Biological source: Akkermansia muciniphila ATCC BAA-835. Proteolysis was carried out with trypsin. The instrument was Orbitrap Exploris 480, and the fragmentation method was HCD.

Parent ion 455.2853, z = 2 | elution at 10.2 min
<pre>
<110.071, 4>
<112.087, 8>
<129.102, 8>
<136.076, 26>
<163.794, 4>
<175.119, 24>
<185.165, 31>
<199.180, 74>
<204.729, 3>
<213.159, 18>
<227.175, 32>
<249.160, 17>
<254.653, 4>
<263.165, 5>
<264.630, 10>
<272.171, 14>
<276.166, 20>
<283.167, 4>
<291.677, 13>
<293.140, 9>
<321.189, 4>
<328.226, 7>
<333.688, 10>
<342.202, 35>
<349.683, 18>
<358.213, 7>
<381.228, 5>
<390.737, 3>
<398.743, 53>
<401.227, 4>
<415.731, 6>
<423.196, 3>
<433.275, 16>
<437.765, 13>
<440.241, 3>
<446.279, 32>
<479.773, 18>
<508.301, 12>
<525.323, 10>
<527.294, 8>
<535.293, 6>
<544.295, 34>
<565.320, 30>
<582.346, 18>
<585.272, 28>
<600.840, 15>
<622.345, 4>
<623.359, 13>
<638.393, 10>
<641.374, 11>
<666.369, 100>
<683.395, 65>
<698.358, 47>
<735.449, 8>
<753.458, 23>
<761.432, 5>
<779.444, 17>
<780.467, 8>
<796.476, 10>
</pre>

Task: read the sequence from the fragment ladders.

The precursor has m/z 455.2853 and charge 2+, which gives a neutral mass of 908.556 Da.

y-ion ladder, read starting at the C-terminus, from H2O plus a proton (19.018):
y1 175.119: +156.101 = R
y2 272.171: +97.052 = P
y4 525.323: +253.152 = a gap that may be P + R (this step gives no order)
y5 582.346: +57.023 = G
y6 683.395: +101.049 = T
y7 796.476: +113.081 = L/I
Last y ion to MH+: 113.09 = L/I

Starting from a proton (1.007), the b series reads from the N-terminus:
b2 227.175: +226.168 = a gap consistent with L/I + L/I
b3 328.226: +101.051 = T
b? 638.393: +310.167 = a stretch that the mass alone does not identify
b? 735.449: +97.056 = P
MH+ minus water minus the last b ion: 156.10 = R

Putting the steps together: LLTG[253.152 Da]PR. This is not a full sequence. L is written for L/I.

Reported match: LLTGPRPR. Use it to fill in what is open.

253.152: PR, 253.154 by calculation
Total: 908.556 Da calculated, 908.556 Da from the precursor.

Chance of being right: 0.99
Matched peaks: 666.369 [y6-NH3], 199.180 [a2], 683.395 [y6], 398.743 [y7²⁺], 342.202 [y6²⁺], 227.175 [b2], 446.279 [p-H2O²⁺], 565.320 [y5-NH3], 175.119 [y1], 582.346 [y5], 779.444 [y7-NH3], 272.171 [y2], 291.677 [y5²⁺], 508.301 [y4-NH3], 796.476 [y7], 333.688 [y6-NH3²⁺], 525.323 [y4], 638.393 [b6], 735.449 [b7], 112.087 [immonium R-NH3], 328.226 [b3], 263.165 [y4²⁺], 283.167 [y5-NH3²⁺], 254.653 [y4-NH3²⁺]